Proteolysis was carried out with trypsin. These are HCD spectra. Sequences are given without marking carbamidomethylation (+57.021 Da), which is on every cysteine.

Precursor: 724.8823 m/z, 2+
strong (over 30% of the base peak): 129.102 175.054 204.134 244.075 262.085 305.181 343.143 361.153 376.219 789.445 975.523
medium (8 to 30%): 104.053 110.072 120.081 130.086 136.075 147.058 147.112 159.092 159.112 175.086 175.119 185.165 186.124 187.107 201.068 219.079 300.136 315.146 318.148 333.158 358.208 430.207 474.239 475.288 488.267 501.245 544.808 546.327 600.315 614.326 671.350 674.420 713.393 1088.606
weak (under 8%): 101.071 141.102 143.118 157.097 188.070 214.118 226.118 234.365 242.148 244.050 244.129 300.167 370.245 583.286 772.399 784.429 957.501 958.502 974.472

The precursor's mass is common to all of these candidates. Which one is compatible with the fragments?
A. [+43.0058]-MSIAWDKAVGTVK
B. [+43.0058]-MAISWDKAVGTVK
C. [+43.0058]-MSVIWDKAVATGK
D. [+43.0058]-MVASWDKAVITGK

[+43.0058]-MSVIWDKAVATGK, candidate C. Count the b and y ions that match: 3 for A, 2 for B, 17 for C and 4 for D.

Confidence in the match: 0.99
Ion assignments: 147.11 -> y1, 204.13 -> y2, 305.18 -> y3, 376.22 -> y4, 475.29 -> y5, 546.33 -> y6, 674.42 -> y7, 789.45 -> y8, 975.52 -> y9, 488.27 -> y9 2+, 1088.61 -> y10, 544.81 -> y10 2+, 175.05 -> b1, 262.09 -> b2, 361.15 -> b3, 474.24 -> b4, 974.47 -> b8, 129.10 -> y1-H2O, 130.09 -> y1-NH3, 186.12 -> y2-H2O, 187.11 -> y2-NH3, 358.21 -> y4-H2O, 958.50 -> y9-NH3, 244.08 -> b2-H2O, 343.14 -> b3-H2O, 147.06 -> a1, 333.16 -> a3, 242.15 -> AVA internal, 244.13 -> DK internal, 370.25 -> KAVA internal, 430.21 -> WDK internal, 501.25 -> WDKA internal, 104.05 -> imm(M), 159.09 -> imm(W)